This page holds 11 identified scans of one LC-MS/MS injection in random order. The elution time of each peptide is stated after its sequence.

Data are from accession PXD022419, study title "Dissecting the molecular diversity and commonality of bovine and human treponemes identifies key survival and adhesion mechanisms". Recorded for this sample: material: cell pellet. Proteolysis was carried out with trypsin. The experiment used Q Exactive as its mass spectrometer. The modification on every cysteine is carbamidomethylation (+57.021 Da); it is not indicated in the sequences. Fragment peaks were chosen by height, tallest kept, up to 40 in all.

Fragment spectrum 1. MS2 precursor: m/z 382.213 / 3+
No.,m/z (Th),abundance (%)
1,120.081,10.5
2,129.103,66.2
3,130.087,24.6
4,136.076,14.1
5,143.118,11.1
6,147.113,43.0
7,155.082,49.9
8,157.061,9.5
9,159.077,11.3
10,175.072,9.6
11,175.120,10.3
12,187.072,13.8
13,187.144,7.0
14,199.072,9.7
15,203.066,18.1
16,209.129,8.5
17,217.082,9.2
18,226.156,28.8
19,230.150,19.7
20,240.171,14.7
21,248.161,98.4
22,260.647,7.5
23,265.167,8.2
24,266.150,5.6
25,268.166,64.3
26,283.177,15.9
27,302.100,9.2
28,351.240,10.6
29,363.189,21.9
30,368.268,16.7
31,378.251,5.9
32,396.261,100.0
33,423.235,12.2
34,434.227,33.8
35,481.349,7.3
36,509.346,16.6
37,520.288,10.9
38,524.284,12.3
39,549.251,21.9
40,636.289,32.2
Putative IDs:
1. KPGILSDADTK (prob. 99%)
Assignments: b4+ 396.261 | y2+ 248.161 | y1-H2O+ 129.103 | internal PGI 268.166 | internal PG 155.082 | y1+ 147.113 | y4+ 434.227 | y6+ 636.289 | b2+ 226.156 | y1-NH3+ 130.087 | y5+ 549.251 | y3+ 363.189 | y2-H2O+ 230.150 | internal SD 203.066 | a4+ 368.268 | b5+ 509.346 | b3+ 283.177 | internal DA 187.072 | internal DA-CO 159.077 | internal DT-H2O 199.072 | internal SD-CO 175.072 | internal DAD 302.100 | internal DT 217.082 | b2-NH3+ 209.129 | b3-H2O+ 265.167 | a5+ 481.349 | b4-H2O+ 378.251 | b3-NH3+ 266.150
tR = 24.6 min

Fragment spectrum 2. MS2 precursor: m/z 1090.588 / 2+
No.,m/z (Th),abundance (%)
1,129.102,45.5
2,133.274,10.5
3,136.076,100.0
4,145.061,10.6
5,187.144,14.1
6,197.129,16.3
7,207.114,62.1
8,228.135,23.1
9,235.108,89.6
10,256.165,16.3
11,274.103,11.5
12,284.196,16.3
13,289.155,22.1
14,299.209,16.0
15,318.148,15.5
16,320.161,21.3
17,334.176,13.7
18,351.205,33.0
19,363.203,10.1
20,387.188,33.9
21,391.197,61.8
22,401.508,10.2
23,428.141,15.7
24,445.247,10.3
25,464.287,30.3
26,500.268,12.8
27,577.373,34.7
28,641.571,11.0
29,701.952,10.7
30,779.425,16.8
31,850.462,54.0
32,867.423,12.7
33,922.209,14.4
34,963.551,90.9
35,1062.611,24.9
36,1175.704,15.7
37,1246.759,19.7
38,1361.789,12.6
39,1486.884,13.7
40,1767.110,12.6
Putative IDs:
1. YAVGVANGSDALVIASDILGFK (prob. 99%)
Assignments: immonium Y 136.076 | y9+ 963.551 | b2+ 235.108 | a2+ 207.114 | b4+ 391.197 | y8+ 850.462 | y1-H2O+ 129.102 | y5+ 577.373 | internal SDAL 387.188 | y3+ 351.205 | y4+ 464.287 | y10+ 1062.611 | internal AVG 228.135 | y12+ 1246.759 | y7+ 779.425 | internal ALV 284.196 | internal VGV 256.165 | y11+ 1175.704 | b3+ 334.176 | y13+ 1361.789 | internal SDA 274.103 | internal GS 145.061 | a4+ 363.203
tR = 86.7 min

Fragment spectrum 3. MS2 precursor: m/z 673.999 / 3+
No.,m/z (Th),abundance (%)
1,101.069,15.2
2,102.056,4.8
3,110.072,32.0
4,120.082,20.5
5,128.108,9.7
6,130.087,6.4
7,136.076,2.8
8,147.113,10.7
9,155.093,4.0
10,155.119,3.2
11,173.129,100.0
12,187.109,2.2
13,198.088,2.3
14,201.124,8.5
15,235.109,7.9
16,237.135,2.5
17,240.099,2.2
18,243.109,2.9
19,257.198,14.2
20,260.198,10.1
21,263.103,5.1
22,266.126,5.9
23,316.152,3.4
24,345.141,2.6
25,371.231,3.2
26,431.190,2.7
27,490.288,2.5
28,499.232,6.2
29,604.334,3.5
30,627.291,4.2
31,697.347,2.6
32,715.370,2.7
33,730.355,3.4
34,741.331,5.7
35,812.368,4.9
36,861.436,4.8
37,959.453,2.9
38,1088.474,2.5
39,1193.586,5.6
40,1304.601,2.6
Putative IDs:
1. TVDFVHQNAFEQNTEIK (prob. 99%)
Assignments: a2+ 173.129 | immonium H 110.072 | immonium F 120.082 | y1+ 147.113 | y2+ 260.198 | b2+ 201.124 | internal DF-CO 235.109 | y1-NH3+ 130.087 | internal DFVH 499.232 | internal HQ 266.126 | y10+ 1193.586 | internal DF 263.103 | y7+ 861.436 | immonium E 102.056 | y5+ 604.334 | b3+ 316.152 | y3-H2O+ 371.231 | internal QN 243.109 | y6-NH3+ 715.370 | internal NTE 345.141 | y4+ 490.288 | y4-NH3++ 237.135
tR = 46.9 min

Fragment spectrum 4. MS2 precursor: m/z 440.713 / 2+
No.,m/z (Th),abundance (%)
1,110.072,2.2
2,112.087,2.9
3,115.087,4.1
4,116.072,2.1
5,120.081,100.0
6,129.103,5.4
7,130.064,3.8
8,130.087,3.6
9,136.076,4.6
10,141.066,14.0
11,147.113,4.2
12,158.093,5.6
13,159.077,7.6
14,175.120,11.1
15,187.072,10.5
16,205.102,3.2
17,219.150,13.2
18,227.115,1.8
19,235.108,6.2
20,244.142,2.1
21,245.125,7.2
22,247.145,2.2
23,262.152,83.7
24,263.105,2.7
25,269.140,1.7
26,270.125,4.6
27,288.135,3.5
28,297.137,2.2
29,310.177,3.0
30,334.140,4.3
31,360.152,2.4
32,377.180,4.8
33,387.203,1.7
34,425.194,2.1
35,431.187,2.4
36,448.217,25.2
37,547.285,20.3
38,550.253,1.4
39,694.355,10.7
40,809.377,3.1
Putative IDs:
1. ADFVADSR (prob. 99%)
Assignments: immonium F 120.081 | y2+ 262.152 | y4+ 448.217 | y5+ 547.285 | internal FV-CO 219.150 | y1+ 175.120 | y6+ 694.355 | b2+ 187.072 | a2+ 159.077 | y2-NH3+ 245.125 | internal DF-CO 235.108 | y1-NH3+ 158.093 | y3+ 377.180 | b3+ 334.140 | y7+ 809.377 | immonium R-NH3 112.087 | internal DF 263.105 | y3-NH3+ 360.152 | y4-NH3+ 431.187 | internal FV 247.145 | y2-H2O+ 244.142
tR = 26.6 min

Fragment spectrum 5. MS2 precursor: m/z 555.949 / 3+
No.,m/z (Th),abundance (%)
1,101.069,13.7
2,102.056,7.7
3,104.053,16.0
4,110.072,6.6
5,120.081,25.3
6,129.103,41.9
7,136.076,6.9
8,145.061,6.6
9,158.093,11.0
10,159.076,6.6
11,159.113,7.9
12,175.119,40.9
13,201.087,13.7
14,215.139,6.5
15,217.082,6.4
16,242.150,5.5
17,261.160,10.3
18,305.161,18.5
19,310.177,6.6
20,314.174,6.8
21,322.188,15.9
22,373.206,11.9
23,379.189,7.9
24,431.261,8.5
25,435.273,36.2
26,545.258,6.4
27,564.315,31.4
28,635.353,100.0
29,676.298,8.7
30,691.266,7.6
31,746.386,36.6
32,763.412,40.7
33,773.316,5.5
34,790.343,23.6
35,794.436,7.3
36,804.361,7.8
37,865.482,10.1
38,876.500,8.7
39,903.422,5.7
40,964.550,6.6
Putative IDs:
1. VSKDDMNLQAELFR (prob. 99%)
Assignments: y5+ 635.353 | y1+ 175.119 | y6+ 763.412 | y6-NH3+ 746.386 | y3+ 435.273 | y4+ 564.315 | immonium F 120.081 | b7+ 790.343 | y2-NH3+ 305.161 | immonium M 104.053 | y2+ 322.188 | internal AE 201.087 | y6-H2O++ 373.206 | y1-NH3+ 158.093 | internal LF 261.160 | y7+ 876.500 | b6+ 676.298 | a2+ 159.113 | immonium E 102.056 | internal AEL 314.174 | b5+ 545.258 | b8+ 903.422 | b7-NH3+ 773.316 | internal LQ 242.150
tR = 50.6 min

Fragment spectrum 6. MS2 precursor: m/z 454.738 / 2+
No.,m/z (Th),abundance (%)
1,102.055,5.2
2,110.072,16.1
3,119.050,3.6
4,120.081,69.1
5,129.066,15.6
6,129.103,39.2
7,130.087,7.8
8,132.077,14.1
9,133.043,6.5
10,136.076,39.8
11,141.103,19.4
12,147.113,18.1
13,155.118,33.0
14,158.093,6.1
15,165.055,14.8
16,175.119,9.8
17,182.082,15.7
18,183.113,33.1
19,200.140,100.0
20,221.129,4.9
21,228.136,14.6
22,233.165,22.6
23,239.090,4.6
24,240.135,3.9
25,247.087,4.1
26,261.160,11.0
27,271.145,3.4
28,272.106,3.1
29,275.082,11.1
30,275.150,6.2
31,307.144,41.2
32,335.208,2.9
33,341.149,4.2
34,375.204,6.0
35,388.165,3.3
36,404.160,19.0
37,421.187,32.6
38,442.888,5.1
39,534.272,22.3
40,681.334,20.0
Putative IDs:
1. NIFLNCK (prob. 99%)
Assignments: a2+ 200.140 | immonium F 120.081 | y2+ 307.144 | y1-H2O+ 129.103 | y3+ 421.187 | internal IF-CO 233.165 | y4+ 534.272 | y5+ 681.334 | y3-NH3+ 404.160 | y1+ 147.113 | b2+ 228.136 | internal NC 275.082 | internal IF 261.160 | y1-NH3+ 130.087 | immonium C(cam) 133.043 | b3+ 375.204 | internal NC-CO 247.087 | internal LNC 388.165
tR = 38.6 min

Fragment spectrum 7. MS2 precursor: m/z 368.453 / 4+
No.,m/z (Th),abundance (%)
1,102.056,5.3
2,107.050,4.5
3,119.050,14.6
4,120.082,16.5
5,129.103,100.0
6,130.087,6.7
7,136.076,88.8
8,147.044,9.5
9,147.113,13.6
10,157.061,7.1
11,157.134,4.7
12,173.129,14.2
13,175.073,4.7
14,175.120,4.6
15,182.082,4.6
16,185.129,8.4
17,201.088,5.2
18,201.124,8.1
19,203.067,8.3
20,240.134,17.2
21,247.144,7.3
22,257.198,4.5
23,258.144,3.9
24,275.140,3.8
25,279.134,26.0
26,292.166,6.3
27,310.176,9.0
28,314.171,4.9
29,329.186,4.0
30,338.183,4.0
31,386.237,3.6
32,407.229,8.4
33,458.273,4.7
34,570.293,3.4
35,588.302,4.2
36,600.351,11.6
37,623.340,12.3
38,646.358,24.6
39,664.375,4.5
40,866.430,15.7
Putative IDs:
1. YKLTVSDEKKPY (prob. 99%)
Assignments: immonium Y 136.076 | y2+ 279.134 | y5-H2O+ 646.358 | y7+ 866.430 | y3+ 407.229 | b2+ 292.166 | immonium E 102.056 | y1+ 182.082 | y5+ 664.375 | b2-NH3+ 275.140
tR = 29.5 min

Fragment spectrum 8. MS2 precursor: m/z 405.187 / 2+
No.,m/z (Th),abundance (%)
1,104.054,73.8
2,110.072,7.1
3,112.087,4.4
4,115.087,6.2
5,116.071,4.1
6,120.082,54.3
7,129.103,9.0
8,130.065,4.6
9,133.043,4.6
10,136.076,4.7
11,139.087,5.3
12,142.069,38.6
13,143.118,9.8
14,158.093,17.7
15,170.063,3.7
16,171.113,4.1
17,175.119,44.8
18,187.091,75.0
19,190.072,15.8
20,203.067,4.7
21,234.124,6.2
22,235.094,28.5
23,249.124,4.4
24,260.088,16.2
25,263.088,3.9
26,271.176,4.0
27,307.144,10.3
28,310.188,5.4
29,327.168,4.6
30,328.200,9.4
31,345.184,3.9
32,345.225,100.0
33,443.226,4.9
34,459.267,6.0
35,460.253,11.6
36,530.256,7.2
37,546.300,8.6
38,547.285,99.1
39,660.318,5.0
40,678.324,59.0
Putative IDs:
1. MMSDGLR (prob. 99%)
Assignments: y3+ 345.225 | y5+ 547.285 | immonium M 104.054 | y6+ 678.324 | y1+ 175.119 | a2+ 235.094 | y1-NH3+ 158.093 | internal SDG 260.088 | y4+ 460.253 | internal GL-CO 143.118 | y3-NH3+ 328.200 | y5-NH3+ 530.256 | y6-H2O+ 660.318 | y4-NH3+ 443.226 | internal SD 203.067 | immonium R-NH3 112.087 | internal GL 171.113 | y2-NH3+ 271.176 | b2+ 263.088
tR = 27.4 min

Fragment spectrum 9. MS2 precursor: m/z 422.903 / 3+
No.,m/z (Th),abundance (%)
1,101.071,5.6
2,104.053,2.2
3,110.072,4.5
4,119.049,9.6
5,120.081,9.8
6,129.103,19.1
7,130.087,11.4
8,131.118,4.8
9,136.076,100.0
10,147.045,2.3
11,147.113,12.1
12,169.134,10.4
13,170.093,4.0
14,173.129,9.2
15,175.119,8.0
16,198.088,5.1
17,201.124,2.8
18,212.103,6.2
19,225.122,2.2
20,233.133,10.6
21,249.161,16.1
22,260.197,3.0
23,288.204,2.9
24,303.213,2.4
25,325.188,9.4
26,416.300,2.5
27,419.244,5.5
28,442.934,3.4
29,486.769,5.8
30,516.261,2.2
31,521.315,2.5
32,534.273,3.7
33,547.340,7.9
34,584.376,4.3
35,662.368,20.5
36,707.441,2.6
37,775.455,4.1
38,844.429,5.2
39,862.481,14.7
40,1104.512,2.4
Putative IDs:
1. YLQSLDMLRK (prob. 99%)
Assignments: immonium Y 136.076 | y5+ 662.368 | y1-H2O+ 129.103 | a2+ 249.161 | y7+ 862.481 | y1+ 147.113 | y1-NH3+ 130.087 | internal SL-CO 173.129 | y4+ 547.340 | y8-H2O++ 486.769 | immonium Q 101.071 | y6+ 775.455 | internal SL 201.124 | y3+ 416.300 | y2+ 303.213 | internal DMLR 516.261 | immonium M 104.053
tR = 43.8 min

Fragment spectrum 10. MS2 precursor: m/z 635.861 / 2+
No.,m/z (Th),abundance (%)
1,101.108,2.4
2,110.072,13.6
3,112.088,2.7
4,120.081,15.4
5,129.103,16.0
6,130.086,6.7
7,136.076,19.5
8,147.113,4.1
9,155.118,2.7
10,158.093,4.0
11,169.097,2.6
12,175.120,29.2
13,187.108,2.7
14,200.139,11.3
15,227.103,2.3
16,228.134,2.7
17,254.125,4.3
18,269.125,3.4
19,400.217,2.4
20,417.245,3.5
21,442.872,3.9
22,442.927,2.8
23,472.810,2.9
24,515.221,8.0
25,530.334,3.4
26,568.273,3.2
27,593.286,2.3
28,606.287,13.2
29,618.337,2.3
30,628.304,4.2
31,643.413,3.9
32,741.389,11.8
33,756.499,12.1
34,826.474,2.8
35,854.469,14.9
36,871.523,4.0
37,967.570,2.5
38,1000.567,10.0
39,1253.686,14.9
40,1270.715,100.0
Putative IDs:
1. NREDLLILER (prob. 99%)
Assignments: precursor+ 1270.715 | y1+ 175.120 | b7+ 854.469 | y6+ 756.499 | b6+ 741.389 | y8+ 1000.567 | b4+ 515.221 | b2-NH3+ 254.125 | b5+ 628.304 | y7+ 871.523 | y1-NH3+ 158.093 | y5+ 643.413 | y3+ 417.245 | y4+ 530.334 | a7+ 826.474 | immonium R-NH3 112.088 | y3-NH3+ 400.217
tR = 44.6 min

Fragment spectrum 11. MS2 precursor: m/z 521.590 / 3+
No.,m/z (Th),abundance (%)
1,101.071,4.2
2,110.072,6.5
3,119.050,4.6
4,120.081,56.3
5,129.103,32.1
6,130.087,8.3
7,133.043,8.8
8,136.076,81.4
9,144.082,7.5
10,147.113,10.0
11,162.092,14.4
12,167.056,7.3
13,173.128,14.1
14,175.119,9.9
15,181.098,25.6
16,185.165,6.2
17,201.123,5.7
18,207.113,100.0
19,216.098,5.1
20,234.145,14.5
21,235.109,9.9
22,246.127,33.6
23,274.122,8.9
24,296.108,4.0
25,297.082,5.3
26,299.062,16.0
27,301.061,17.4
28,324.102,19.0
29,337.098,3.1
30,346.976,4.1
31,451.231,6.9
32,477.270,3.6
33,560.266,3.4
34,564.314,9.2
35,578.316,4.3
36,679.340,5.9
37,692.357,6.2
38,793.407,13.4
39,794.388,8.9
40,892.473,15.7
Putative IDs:
1. SFYCIVTNTKDSK (prob. 99%)
Assignments: a2+ 207.113 | immonium Y 136.076 | immonium F 120.081 | internal CI-CO 246.127 | y1-H2O+ 129.103 | internal YC 324.102 | y8+ 892.473 | y2+ 234.145 | internal VT-CO 173.128 | y7+ 793.407 | y1+ 147.113 | b2+ 235.109 | internal CI 274.122 | immonium C(cam) 133.043 | y1-NH3+ 130.087 | y6+ 692.357 | internal VT 201.123 | internal TN 216.098 | y5+ 578.316 | internal YC-CO 296.108 | y4+ 477.270
tR = 38.4 min